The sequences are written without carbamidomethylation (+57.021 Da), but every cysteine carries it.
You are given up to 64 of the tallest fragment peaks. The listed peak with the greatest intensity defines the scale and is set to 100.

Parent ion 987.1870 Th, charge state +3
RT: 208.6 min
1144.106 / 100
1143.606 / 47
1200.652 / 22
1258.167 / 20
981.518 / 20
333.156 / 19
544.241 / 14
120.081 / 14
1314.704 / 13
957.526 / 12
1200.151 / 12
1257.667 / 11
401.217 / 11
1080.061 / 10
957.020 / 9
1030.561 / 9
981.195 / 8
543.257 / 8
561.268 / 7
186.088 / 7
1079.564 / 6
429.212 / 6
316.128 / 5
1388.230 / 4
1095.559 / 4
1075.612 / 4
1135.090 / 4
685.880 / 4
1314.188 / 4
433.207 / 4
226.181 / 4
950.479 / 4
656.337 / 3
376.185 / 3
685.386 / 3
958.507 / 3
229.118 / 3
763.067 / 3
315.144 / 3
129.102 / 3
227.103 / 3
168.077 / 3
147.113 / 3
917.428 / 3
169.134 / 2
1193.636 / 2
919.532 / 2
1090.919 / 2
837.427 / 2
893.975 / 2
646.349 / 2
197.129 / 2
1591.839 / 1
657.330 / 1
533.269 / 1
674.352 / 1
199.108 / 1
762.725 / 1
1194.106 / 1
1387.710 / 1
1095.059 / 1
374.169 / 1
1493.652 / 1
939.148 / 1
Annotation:
| m/z | ion |
|---|---|
| 147.11 | y1+ +K |
| 685.39 | y11++ |
| 957.02 | y16++ |
| 1030.56 | y17++ +F |
| 1095.06 | y18++ +E |
| 1143.61 | y19++ +P |
| 1200.15 | y20++ +L |
| 1257.67 | y21++ +D |
| 1314.19 | y22++ +I |
| 1387.71 | y23++ +F |
| 186.09 | b2+ +QG |
| 333.16 | b3+ +F |
| 561.27 | b5+ +ID |
| 674.35 | b6+ +L |
| 129.10 | y1-H2O+ |
| 1135.09 | y19-NH3++ |
| 168.08 | b2-H2O+ |
| 315.14 | b3-H2O+ |
| 316.13 | b3-NH3+ |
| 429.21 | b4-NH3+ |
| 543.26 | b5-H2O+ |
| 544.24 | b5-NH3+ |
| 656.34 | b6-H2O+ |
| 657.33 | b6-NH3+ |
| 533.27 | a5+ |
| 981.20 | prec-H2O+++ |
| 981.52 | prec-NH3+++ |
| 199.11 | int. PE-CO |
| 227.10 | int. PE |
| 229.12 | int. ID |
| 374.17 | int. PEF |
| 376.19 | int. FID |
| 433.21 | int. GFID |
| 120.08 | F immonium |
| 957.53 | y16++ 13C |
| 1144.11 | y19++ 13C |
| 1200.65 | y20++ 13C |
| 1258.17 | y21++ 13C |
Candidate: QGFIDLPEFPFGLEPRVATRWDIQK (90%)
Modifications: none; Formula: C139H207N35O37; Calculated monoisotopic mass: 2958.5392 Da; Precursor mass error: -0.0 ppm; Protein match: Betaine--homocysteine S-methyltransferase 1 (BHMT, Q93088); Protein positions: 259-283; Organism: Homo sapiens; Neutral mass: 2958.539 Da; Order not fixed by the main ion series: Q1-G2, P10-E14, P15-Q24

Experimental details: The sample is from Homo sapiens. The sample: method: Q Exactive, LC-MS/MS. The digesting enzyme was trypsin. Fragmentation | HCD.